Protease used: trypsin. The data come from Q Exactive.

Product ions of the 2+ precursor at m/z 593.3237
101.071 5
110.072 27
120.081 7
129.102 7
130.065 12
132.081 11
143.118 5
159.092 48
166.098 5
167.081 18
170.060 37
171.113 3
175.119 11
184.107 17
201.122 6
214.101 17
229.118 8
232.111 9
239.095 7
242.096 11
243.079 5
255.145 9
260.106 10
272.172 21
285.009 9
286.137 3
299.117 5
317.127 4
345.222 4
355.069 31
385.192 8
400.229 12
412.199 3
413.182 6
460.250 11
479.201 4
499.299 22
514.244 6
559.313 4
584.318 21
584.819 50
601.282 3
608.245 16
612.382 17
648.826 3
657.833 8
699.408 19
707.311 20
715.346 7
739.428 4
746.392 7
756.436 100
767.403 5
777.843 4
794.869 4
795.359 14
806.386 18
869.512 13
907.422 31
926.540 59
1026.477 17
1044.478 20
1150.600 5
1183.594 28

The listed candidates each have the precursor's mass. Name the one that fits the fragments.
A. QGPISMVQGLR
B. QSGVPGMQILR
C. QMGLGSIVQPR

The answer is C.

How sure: almost certain, 99%
Ions assigned: 101.071: a1; 143.118: GL-CO internal; 171.113: GL internal; 175.119: y1; 201.122: SI internal; 232.111: a2; 242.096: b2-H2O; 243.079: b2-NH3; 255.145: y2-NH3; 260.106: b2; 272.172: y2; 299.117: b3-H2O; 317.127: b3; 400.229: y3; 412.199: b4-H2O; 413.182: b4-NH3; 499.299: y4; 584.318: precursor-H2O++; 612.382: y5; 699.408: y6; 756.436: y7; 869.512: y8; 926.540: y9
Likely also present: WC(cam)DLGVHTVVEC(cam)SGR, 3+, precursor 592.27. Ions: 479.201: y4; 608.245: y5; 707.311: y6; 806.386: y7